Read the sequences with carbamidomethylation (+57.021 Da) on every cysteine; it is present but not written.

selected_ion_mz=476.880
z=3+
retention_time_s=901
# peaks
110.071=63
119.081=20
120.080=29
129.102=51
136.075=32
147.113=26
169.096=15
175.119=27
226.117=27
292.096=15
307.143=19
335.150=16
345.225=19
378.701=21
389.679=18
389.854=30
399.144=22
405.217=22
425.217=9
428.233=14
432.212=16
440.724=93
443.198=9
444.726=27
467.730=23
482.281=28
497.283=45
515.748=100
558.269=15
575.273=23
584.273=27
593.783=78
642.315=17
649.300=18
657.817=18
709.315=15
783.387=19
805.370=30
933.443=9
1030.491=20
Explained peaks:
y(1)	175.119
y(3)	345.225
y(4)	482.281
y(5)	642.315
y(6)	805.370
y(7)	933.443
y(8)	1030.491
y(8)++	515.748
y(9)++	584.273
y(9)+++	389.854
y(10)+++	443.198
b(3)	399.144
imm(H)	110.071
imm(Y)	136.075
Peptide: TCHPQYCHLGR, 99%
Elemental formula: C59H89N21O17S2 | Monoisotopic mass: 1427.6187 Da | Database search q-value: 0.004 | Observed mass: 1427.618 Da | Residues whose order the peaks leave open: L9-G10

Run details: MS2 spectra: HCD, acquired on Orbitrap Fusion ETD. The sample consists of synthetic peptides.